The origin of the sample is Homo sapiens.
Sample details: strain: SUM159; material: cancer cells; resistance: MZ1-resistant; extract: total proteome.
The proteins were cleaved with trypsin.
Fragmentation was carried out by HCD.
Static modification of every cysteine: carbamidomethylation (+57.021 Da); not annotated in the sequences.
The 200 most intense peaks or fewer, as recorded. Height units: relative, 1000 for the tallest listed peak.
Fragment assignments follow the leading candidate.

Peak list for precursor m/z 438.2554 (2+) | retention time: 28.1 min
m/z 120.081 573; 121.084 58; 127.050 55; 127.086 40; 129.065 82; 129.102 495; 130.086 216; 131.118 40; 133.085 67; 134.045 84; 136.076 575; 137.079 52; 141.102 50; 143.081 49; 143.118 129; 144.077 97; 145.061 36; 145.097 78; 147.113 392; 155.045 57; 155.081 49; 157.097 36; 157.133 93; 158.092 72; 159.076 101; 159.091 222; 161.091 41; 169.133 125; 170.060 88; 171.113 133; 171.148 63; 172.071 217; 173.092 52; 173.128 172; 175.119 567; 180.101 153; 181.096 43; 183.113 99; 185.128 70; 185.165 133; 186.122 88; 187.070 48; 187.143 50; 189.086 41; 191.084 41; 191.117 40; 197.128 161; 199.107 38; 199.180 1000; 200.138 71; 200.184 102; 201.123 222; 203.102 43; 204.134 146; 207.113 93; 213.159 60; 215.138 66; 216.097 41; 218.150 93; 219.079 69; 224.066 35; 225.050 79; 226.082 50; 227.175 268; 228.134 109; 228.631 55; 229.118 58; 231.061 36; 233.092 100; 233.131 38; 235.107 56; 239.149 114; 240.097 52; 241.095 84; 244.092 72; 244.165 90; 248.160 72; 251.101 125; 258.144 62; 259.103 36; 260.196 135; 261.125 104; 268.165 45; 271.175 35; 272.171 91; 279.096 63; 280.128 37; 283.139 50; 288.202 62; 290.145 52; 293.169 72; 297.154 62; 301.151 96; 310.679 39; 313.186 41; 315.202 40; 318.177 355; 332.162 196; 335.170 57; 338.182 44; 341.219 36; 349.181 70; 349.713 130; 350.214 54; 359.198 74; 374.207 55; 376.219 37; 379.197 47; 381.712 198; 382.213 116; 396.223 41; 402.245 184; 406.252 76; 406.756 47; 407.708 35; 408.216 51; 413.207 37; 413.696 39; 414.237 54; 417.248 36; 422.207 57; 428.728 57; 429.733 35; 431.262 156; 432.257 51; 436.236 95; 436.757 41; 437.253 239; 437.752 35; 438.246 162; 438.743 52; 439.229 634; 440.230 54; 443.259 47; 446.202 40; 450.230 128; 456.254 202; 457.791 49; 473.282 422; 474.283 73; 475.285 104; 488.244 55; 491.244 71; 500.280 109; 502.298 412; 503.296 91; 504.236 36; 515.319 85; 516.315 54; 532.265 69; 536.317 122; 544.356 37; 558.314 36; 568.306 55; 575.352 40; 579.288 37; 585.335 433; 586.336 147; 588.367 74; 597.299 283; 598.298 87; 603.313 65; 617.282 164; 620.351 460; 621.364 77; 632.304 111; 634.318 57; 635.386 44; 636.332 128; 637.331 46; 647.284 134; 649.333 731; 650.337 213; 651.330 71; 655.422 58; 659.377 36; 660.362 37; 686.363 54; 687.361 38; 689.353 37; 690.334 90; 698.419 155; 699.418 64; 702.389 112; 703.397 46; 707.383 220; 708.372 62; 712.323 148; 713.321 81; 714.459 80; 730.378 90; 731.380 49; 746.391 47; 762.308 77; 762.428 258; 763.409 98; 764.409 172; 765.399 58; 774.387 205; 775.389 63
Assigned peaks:
ion	m/z
y1-H2O	129.102
y1-NH3	130.086
y1	147.113
y2-H2O	186.122
a2	199.180
a2+i	200.184
y2	204.134
b2	227.175
y3-NH3	301.151
y3	318.177
internal LM[Oxidation]A	332.162
y7-CH4SO^2	349.713
y7-CH4SO^2+i	350.214
b3	374.207
y7^2	381.712
y7^2+i	382.213
precursor-CH4SO^2	406.252
precursor-CH4SO^2+i	406.756
y4-NH3	414.237
y4	431.262
y5	502.298
y6-CH4SO	585.335
y6-CH4SO+i	586.336
y6-NH3	632.304
y6	649.333
y6+i	650.337
y7-CH4SO	698.419
y7-CH4SO+i	699.418
Putative peptide: ILM[Oxidation]AINGK, probability 0.99
Chemical formula: C38H70N10O11S
Calculated monoisotopic mass: 874.4946 Da
Precursor mass error: +1.9 ppm
Intensity explained: 29%
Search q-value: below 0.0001
Taxon: Homo sapiens
Order not shown by the fragments: none
Probable second peptide in the scan: YDFTSSR, 2+, precursor 438.20. Ions: y1 175.119, b2 279.096, y3 349.181, y4 450.230, y5 597.299, y6 712.323